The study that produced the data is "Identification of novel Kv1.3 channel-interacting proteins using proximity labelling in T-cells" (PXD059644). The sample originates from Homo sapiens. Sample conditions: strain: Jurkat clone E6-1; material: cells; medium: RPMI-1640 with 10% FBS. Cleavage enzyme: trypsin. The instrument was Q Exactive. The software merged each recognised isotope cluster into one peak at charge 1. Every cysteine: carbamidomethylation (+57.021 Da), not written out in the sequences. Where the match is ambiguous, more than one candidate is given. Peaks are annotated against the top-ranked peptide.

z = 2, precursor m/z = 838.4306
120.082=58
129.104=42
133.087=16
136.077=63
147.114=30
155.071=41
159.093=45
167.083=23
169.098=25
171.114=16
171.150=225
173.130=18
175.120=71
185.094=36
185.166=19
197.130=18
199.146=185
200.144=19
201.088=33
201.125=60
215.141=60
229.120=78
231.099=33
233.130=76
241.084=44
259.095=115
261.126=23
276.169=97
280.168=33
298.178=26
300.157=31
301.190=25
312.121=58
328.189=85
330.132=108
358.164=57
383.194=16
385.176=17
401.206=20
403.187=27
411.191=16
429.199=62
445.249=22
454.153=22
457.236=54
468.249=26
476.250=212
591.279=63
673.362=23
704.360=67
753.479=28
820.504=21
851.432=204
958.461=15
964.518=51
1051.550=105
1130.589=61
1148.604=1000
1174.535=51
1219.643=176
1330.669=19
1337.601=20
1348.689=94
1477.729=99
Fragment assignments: 175.120: y1 +R, 276.169: y2 +T, 476.250: y4 +AE, 591.279: y5 +D, 704.360: y6 +L, 851.432: y7 +F, 964.518: y8 +I, 1051.550: y9 +S, 1148.604: y10 +P, 1219.643: y11 +A, 1348.689: y12 +E, 1477.729: y13 +E, 199.146: b2 +VV, 328.189: b3 +E, 457.236: b4 +E, 1130.589: y10-18, 1330.669: y12-18, 171.150: a2, 167.083: internal-PS-18, 169.098: internal-AP, 173.130: internal-SI-28, 185.094: internal-PS, 201.088: internal-EA, 201.125: internal-SI, 229.120: internal-VE, 231.099: internal-ET, 241.084: internal-EE-18, 259.095: internal-EE, 280.168: internal-PSI-18, 298.178: internal-PSI, 300.157: internal-LDA, 312.121: internal-EEA-18, 330.132: internal-EEA, 358.164: internal-VEE, 385.176: internal-EAPS, 429.199: internal-VEEA, 445.249: internal-PSIF, 673.362: internal-PSIFLD, 120.082: Imm-F
Assignment: VVEEAPSIFLDAETR 99%
Modified residues: none
Molecular formula: C74H118N18O26
Calculated monoisotopic mass: 1674.8465 Da
From protein: Propionyl-CoA carboxylase alpha chain, mitochondrial (PCCA, P05165)
Position in protein: 299-313
Organism: Homo sapiens
Observed mass: 1674.847 Da
Stretches of unproven order: A12-E13